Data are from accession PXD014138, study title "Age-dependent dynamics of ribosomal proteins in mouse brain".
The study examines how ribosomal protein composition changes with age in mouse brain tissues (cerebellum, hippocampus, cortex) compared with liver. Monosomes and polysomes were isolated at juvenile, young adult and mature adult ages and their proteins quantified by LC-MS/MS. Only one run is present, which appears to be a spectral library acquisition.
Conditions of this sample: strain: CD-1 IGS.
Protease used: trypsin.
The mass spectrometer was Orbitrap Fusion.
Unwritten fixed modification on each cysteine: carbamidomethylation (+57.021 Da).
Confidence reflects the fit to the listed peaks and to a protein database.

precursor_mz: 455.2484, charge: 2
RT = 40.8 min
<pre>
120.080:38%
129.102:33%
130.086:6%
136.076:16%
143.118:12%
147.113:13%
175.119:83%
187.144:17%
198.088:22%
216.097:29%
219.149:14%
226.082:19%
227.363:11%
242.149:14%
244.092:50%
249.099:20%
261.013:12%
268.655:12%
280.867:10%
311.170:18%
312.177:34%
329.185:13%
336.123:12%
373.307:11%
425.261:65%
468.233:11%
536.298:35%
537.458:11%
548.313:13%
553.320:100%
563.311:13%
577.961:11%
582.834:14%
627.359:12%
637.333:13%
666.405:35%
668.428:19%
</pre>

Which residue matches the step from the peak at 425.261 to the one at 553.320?
The residue matching the gap of 128.059 is glutamine (Q), residue mass 128.059.

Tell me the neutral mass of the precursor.
Subtract 1.00728 from the m/z and multiply the result by 2: 908.482 Da.

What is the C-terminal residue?
Arginine [R].

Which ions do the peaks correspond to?
175.119  y1 +R
425.261  y3 +HL
553.320  y4 +Q
666.405  y5 +I
244.092  b2 +QD
536.298  y4-NH3
226.082  b2-H2O
216.097  a2
329.185  a3
242.149  int IQ

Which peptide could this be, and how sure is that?
#1 QDIQHLR (0.90)

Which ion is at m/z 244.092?
For m/z 244.092, the assignment is b2: the first 2 residues (QD), charge 1+.